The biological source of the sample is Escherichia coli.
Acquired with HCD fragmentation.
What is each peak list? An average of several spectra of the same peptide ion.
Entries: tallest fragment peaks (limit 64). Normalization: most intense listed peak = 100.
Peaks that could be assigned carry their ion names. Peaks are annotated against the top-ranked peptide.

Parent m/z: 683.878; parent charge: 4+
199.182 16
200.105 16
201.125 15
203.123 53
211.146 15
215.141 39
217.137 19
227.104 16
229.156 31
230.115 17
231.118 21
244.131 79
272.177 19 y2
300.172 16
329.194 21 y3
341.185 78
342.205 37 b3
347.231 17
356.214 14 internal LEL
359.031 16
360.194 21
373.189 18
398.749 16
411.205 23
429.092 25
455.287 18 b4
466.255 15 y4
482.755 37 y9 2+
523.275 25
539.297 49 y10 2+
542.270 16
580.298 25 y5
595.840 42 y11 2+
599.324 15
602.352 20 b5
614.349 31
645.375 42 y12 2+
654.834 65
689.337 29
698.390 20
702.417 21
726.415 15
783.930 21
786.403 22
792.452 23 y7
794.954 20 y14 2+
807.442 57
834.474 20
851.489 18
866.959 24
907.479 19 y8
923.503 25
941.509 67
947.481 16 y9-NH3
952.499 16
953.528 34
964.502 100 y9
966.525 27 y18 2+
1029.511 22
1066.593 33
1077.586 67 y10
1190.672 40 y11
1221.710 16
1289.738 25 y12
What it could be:
* VLELFAQSGAQWLVILGDVLNHGPR 0.99
Modifications: none
Calculated monoisotopic mass: 2731.4810 Da
Source protein: Phosphodiesterase YfcE (yfcE, P67095)
Protein positions: 20-44